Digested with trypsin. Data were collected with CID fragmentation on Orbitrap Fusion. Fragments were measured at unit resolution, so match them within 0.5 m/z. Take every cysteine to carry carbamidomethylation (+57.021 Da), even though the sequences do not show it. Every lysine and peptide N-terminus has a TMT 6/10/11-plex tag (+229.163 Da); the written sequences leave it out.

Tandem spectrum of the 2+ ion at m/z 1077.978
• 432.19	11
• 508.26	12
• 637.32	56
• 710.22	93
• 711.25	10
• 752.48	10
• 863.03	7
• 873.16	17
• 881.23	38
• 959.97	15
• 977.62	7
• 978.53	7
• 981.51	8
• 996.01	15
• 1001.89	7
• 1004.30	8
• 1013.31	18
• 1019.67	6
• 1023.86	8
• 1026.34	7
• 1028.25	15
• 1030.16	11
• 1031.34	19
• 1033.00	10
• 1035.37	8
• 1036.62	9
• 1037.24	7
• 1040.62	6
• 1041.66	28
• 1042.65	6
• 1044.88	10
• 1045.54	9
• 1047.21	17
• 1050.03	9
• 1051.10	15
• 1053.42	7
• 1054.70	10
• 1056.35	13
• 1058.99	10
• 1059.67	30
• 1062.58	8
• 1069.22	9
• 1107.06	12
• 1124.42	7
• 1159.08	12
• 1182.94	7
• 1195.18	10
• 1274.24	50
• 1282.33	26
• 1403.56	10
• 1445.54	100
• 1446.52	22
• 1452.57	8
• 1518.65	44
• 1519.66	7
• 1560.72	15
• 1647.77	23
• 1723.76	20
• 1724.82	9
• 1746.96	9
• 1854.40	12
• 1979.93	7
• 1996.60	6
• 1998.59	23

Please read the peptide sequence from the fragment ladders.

The neutral mass is 2153.941 Da for the 2+ precursor at m/z 1077.978.

Starting from water plus a proton (19.018), the y series reads from the C-terminus:
y ion 508.26: +489.24 = a stretch of undetermined residues
y ion 637.32: +129.06 = E
y ion 752.48: +115.16 = D
y ion 881.23: +128.75 = E
y ion 1124.42: +243.19 = a gap (could be D + Q, or E + N, or G + W, or R + S, in either order)
y ion 1195.18: +70.76 = A
y ion 1282.33: +87.15 = S
y ion 1445.54: +163.21 = Y
y ion 1560.72: +115.18 = D
y ion 1723.76: +163.04 = Y
y ion 1854.40: +130.64 = M
From: last y ion; to: whole peptide (MH+); difference: 300.55 = A with the terminal +229.16

b ions in order from the N-terminus, measured from a proton (1.007):
b2 432.19: +431.18 = a gap (could be A + M, or D + S, or T + T, after taking off the terminal +229.16, in either order)
b4 710.22: +278.03 = a gap (could be D + Y, or F + M, or M + M(+15.99), in either order)
b5 873.16: +162.94 = Y
b7 1031.34: +158.18 = a gap (could be A + S, or G + T, in either order)
b9 1274.24: +242.90 = a gap (could be D + Q, or E + N, or G + W, or R + S, in either order)
b10 1403.56: +129.32 = E
b11 1518.65: +115.09 = D
b12 1647.77: +129.12 = E
Remaining mass between the last b ion and MH+ - H2O: 489.17 = a stretch of undetermined residues

Sequence with mass gaps: AMYDYSA[242.90]EDE[489.24].

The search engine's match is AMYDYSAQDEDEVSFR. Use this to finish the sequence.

QD weighs 243.086, for the gap of 242.90.
VSFR weighs 489.270, for the gap of 489.24.
Calculated mass 2153.941 Da; observed 2153.941 Da.

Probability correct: 0.99
Fragment annotation: 432.19 = b2, 508.26 = y4, 637.32 = y5, 710.22 = b4, 711.25 = b4 iso1, 752.48 = y6, 873.16 = b5, 881.23 = y7, 978.53 = y8-H2O, 1013.31 = b7-H2O, 1031.34 = b7, 1124.42 = y9, 1195.18 = y10, 1274.24 = b9, 1282.33 = y11, 1403.56 = b10, 1445.54 = y12, 1446.52 = y12 iso1, 1518.65 = b11, 1519.66 = b11 iso1, 1560.72 = y13, 1647.77 = b12, 1723.76 = y14, 1724.82 = y14 iso1, 1854.40 = y15